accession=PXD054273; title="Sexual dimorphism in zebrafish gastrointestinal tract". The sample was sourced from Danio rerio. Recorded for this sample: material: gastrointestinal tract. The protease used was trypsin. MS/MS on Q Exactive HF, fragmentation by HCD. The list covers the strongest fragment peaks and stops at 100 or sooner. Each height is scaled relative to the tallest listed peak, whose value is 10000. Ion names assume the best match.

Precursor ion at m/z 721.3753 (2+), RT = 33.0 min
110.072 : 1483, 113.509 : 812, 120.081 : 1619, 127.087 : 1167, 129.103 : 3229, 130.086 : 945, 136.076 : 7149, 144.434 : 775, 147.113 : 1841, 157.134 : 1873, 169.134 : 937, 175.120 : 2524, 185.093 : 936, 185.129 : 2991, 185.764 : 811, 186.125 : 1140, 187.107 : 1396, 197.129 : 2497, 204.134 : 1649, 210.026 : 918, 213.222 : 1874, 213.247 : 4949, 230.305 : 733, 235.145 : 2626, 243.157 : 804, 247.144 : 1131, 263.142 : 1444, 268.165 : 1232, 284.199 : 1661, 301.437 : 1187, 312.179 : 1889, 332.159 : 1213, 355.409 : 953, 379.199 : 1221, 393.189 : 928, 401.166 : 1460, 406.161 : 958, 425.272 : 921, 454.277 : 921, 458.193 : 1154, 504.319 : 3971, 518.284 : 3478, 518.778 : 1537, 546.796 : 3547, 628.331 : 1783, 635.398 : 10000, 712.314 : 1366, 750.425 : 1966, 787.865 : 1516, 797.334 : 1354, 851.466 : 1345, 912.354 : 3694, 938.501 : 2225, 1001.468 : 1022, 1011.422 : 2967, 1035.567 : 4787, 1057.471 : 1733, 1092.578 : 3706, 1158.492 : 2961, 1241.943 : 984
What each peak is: y5 635.398, Y immonium 136.076, y9 1035.567, y10 1092.578, y10(2+) 546.796, y9(2+) 518.284, y1 175.120, y8 938.501, y6 750.425, y2 312.179, y11(2+) 628.331, H immonium 110.072, PSTD internal 401.166, b2 187.107, y7 851.466, b3-18 332.159
Ranked matches: {"VSYGPSTDPLIHR": "99%"}
Chemical formula: C64H100N18O20; Matched intensity: 41%; Cleavages seen: 9 of 12; Organism: Danio rerio